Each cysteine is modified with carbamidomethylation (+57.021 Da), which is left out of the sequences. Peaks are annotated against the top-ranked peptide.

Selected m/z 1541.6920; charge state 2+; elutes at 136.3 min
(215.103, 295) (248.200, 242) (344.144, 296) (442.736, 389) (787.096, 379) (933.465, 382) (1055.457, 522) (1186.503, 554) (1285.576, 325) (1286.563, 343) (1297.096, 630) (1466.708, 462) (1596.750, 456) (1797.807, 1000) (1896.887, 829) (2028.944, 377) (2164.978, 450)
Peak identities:
ion	m/z
y9	933.465
y13	1466.708
y16	1797.807
y17	1896.887
y19	2164.978
b2	215.103
b3	344.144
b9	1055.457
b10	1186.503
b11	1285.576
Proposed sequence: VDEFPLCGHMVSDEYEQLSSEALEAAR (prob. 0.90)
Modified residues: only the fixed ones; Chemical formula: C131H200N34O48S2; Calculated mass: 3081.3696 Da; Precursor mass error: -0.0 ppm; Intensity explained: 64%; Protein: 60S ribosomal protein L10 (rpl10, A0A8C4I092); Taxon: Dicentrarchus labrax; Measured neutral mass: 3081.369 Da; Residues the ladder does not order: V1-D2, F4-G8, S12-E14, Y15-L18, S19-R27

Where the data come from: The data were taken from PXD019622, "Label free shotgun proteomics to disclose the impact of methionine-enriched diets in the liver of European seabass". The sample was prepared from Dicentrarchus labrax. The sample: material: liver; time: 85 days of feeding. Cleaved with trypsin. Which instrument? Q Exactive.